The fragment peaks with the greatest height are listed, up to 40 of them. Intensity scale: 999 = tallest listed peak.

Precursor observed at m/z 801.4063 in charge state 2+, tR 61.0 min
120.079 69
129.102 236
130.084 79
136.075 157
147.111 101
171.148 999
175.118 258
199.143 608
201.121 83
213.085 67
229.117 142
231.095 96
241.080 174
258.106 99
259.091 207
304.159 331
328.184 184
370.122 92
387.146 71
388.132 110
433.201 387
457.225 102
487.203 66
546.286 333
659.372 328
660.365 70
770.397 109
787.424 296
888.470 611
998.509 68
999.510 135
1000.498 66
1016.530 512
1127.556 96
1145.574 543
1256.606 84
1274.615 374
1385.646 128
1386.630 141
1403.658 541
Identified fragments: 175.12 is y1 | 304.16 is y2 | 433.20 is y3 | 546.29 is y4 | 659.37 is y5 | 787.42 is y6 | 888.47 is y7 | 1016.53 is y8 | 1145.57 is y9 | 1274.62 is y10 | 1403.66 is y11 | 199.14 is b2 | 328.18 is b3 | 457.23 is b4 | 770.40 is y6-17 | 999.51 is y8-17 | 1127.56 is y9-18 | 1256.61 is y10-18 | 1385.65 is y11-18 | 1386.63 is y11-17 | 171.15 is a2 | 201.12 is internal VE-28 | 229.12 is internal VE | 231.10 is internal EE-28 | 241.08 is internal EE-18 | 258.11 is internal EQ | 259.09 is internal EE | 370.12 is internal EEE-18 | 387.15 is internal EEQ | 388.13 is internal EEE | 487.20 is internal VEEE
Suggested sequence: VVEEEQTQLLQ(deam)ER
Estimated confidence: secure, 99%
Could also be: n/a
Modified residues: deamidation on Q11
Error: +2.3 ppm
Bonds covered: 11 of 12
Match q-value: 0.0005
Measured neutral mass: 1600.798 Da
Residues whose order the peaks leave open: none

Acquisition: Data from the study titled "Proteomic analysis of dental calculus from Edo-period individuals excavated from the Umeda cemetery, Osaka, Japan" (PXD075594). Experimental condition: organism: Homo sapiens; material: dental calculus (archaeological). The protease here was trypsin. The instrument in this experiment was Q Exactive Plus; ions were fragmented by HCD.